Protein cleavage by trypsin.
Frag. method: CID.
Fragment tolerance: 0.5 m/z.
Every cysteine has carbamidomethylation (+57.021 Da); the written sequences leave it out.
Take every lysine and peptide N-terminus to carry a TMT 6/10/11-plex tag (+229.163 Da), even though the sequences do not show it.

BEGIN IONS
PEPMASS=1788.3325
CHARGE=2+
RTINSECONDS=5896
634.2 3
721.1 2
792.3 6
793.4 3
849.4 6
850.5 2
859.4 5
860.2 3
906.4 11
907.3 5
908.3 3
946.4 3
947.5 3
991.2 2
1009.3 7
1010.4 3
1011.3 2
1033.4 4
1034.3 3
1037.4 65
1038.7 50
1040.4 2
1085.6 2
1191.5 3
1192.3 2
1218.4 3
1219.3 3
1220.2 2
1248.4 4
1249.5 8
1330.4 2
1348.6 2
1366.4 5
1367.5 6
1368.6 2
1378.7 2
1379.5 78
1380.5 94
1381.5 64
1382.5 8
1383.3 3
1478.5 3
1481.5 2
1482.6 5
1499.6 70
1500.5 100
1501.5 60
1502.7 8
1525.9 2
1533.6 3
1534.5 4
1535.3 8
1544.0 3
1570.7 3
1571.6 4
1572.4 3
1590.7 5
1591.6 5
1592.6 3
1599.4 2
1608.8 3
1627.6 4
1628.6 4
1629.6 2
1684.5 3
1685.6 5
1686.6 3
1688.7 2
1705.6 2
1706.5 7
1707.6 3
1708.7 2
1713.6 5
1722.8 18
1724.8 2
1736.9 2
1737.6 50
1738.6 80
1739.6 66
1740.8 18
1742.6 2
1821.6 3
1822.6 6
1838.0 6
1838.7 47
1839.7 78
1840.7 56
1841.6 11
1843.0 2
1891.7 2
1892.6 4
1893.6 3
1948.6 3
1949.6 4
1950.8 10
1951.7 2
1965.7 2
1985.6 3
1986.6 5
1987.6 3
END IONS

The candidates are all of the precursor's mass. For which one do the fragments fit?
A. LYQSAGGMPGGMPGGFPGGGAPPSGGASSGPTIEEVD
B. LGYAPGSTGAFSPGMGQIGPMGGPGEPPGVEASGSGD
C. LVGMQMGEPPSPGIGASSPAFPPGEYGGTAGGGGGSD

The answer is A, LYQSAGGMPGGMPGGFPGGGAPPSGGASSGPTIEEVD.

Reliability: secure
Annotation: 634.2 = b3, 792.3 = b5, 793.4 = b5 isotope, 849.4 = b6, 850.5 = b6 isotope, 859.4 = y8, 860.2 = y8 isotope, 906.4 = b7, 907.3 = b7 isotope, 946.4 = y9, 1009.3 = a8, 1033.4 = y10, 1037.4 = b8, 1191.5 = b10, 1218.4 = y13, 1379.5 = b12, 1481.5 = y16-H2O, 1499.6 = y16, 1533.6 = b14, 1570.7 = y17, 1590.7 = b15, 1591.6 = b15 isotope, 1627.6 = y18, 1628.6 = y18 isotope, 1737.6 = b16, 1838.7 = y21, 1891.7 = b18